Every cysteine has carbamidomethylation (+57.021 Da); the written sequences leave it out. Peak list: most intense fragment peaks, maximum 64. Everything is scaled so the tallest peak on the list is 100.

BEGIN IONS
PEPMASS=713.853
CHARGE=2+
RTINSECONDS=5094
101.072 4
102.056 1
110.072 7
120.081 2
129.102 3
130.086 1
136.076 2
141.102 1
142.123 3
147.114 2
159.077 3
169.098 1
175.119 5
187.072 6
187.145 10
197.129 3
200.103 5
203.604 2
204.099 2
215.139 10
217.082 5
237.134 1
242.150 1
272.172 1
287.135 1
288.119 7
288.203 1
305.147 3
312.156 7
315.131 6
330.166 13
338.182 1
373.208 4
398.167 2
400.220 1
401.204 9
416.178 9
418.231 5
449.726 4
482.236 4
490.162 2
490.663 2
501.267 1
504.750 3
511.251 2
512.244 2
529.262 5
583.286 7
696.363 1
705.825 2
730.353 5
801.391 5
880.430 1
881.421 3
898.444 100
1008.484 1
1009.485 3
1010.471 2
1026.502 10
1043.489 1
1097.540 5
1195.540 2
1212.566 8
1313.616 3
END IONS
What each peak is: 898.444 (y8), 330.166 (b3), 215.139 (b2), 1026.502 (y9), 187.145 (a2), 416.178 (internal TDAQ), 401.204 (b4), 1212.566 (y11), 312.156 (b3-H2O), 583.286 (y5), 288.119 (internal TDA), 187.072 (internal DA), 315.131 (internal DAQ), 217.082 (internal TD), 200.103 (internal AQ), 529.262 (b5), 1097.540 (y10), 175.119 (y1), 801.391 (y7), 730.353 (y6), 101.072 (immonium Q), 449.726 (y8++), 482.236 (y4), 373.208 (a4), 504.750 (y9-H2O++), 881.421 (y8-NH3), 197.129 (b2-H2O), 1009.485 (y9-NH3), 1313.616 (y12), 159.077 (internal TG), 120.081 (immonium F), 136.076 (immonium Y), 511.251 (b5-H2O), 1195.540 (y11-NH3), 880.430 (y8-H2O), 169.098 (internal PA), 338.182 (y2), 1008.484 (y9-H2O), 141.102 (internal PA-CO), 501.267 (a5)
What it could be: {"ITDAQPAFTGSYR": "99%"}
Modifications: none; Molecular formula: C63H95N17O21; Share of listed intensity explained: 85%; Backbone bonds with an ion: 11 of 12; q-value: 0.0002; Protein match: Myosin-binding protein C, cardiac-type (MYBPC3, Q14896); Measured neutral mass: 1425.691 Da; Termini: one end was not made by the enzyme; Order taken from the database: G10-S11

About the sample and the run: Species sampled: Homo sapiens. Sample conditions: run type: pooled QC; method: Q Exactive HF-X, label-free data-dependent acquisition, unfractionated. Protease used: trypsin. Note that fragmentation was by HCD.